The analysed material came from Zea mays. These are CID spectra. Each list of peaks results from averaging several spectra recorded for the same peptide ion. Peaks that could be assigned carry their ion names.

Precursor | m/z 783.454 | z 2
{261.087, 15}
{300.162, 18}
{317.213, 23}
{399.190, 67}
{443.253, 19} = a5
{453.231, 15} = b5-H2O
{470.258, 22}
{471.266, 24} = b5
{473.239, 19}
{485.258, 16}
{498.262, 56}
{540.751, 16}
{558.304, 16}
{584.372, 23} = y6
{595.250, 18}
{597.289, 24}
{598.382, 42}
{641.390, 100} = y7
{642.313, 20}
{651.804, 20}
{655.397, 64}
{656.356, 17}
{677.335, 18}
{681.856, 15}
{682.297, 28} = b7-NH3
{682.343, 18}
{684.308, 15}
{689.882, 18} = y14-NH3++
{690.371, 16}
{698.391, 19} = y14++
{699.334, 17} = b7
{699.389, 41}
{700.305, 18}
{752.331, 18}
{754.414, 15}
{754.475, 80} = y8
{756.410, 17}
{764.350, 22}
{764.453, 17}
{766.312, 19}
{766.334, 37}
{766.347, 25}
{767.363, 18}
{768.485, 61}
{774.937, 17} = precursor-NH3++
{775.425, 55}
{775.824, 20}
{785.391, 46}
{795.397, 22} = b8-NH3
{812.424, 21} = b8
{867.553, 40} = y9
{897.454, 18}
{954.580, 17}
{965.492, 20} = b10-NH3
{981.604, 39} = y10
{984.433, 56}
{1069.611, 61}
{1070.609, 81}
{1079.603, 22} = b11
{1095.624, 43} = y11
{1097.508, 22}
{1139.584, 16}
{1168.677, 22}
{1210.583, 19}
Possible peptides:
  AVSNVNNIIGPAIVGK (high, 90%)
Modified residues: none; Chemical formula: C69H120N20O21; Share of listed intensity explained: 30%; Bonds covered: 8 of 15; Residues the ladder does not order: A1-V2, S3-V5, A12-K16